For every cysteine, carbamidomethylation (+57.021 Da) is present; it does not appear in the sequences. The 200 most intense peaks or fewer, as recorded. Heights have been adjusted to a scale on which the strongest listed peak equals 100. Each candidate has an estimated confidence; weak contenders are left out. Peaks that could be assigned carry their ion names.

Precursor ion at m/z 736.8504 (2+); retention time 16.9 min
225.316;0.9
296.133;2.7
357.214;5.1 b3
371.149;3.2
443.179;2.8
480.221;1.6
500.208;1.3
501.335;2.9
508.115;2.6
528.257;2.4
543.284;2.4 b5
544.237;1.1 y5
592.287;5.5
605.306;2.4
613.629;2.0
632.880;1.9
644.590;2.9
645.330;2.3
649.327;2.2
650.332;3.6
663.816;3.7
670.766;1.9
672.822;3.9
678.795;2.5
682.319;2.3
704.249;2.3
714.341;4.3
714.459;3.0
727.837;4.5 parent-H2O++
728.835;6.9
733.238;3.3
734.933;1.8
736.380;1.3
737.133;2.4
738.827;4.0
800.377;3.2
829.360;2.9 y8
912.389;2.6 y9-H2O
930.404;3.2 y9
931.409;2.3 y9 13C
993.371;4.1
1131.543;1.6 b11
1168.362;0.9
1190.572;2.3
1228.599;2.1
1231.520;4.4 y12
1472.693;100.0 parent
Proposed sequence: KIDDATGVETTGHE
Match confidence: 75%
Neutral mass: 1471.686 Da

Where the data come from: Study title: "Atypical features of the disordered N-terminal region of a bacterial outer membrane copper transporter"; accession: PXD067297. The sample is from Caulobacter vibrioides NA1000. Sample details: strain: NA1000; medium: PYE. Protease: trypsin. Measurements were performed with timsTOF Pro as the instrument.